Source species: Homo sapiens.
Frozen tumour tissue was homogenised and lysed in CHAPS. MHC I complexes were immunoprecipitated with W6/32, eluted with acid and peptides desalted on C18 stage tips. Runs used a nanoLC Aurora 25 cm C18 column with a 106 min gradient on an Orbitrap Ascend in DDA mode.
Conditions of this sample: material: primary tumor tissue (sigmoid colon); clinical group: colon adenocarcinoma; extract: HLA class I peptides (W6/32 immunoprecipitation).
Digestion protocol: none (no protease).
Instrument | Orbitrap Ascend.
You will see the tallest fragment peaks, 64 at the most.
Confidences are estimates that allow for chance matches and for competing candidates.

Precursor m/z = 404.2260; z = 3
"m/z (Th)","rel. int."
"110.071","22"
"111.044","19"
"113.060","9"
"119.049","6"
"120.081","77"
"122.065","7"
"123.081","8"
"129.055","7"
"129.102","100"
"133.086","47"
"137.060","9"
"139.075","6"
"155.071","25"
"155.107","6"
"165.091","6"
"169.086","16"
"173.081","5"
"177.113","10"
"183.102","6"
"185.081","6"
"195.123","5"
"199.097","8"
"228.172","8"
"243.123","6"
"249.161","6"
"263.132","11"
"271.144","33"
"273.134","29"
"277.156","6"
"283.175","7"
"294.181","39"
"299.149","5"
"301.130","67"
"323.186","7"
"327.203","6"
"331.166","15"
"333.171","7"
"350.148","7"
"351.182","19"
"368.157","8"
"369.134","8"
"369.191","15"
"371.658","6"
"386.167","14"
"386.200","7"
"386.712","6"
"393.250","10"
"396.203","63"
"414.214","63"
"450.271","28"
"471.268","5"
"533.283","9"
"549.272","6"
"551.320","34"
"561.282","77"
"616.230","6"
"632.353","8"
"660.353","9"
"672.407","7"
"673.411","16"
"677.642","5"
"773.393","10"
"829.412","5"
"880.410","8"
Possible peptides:
- HYIFVTGVKF (prob. 99%)
Monoisotopic mass: 1209.6546 Da | Precursor mass error: +1.3 ppm | Backbone bonds with an ion: 7 of 9 | Protein match: ATP-binding cassette sub-family C member 3 (ABCC3, O15438) | Position in protein: 372-381 | Protein's organism: Homo sapiens | Observed mass: 1209.656 Da | Residues the ladder does not order: H1-Y2, K9-F10
Assignments:
Imm-F 120.081
b4 561.282
b2 301.130
b3-H2O 396.203
b3 414.214
y2 294.181
y5 551.320
a2 273.134
y4 450.271
Imm-H 110.071
y3 393.250
b5 660.353
a5 632.353
internal VK 228.172
y2-NH3 277.156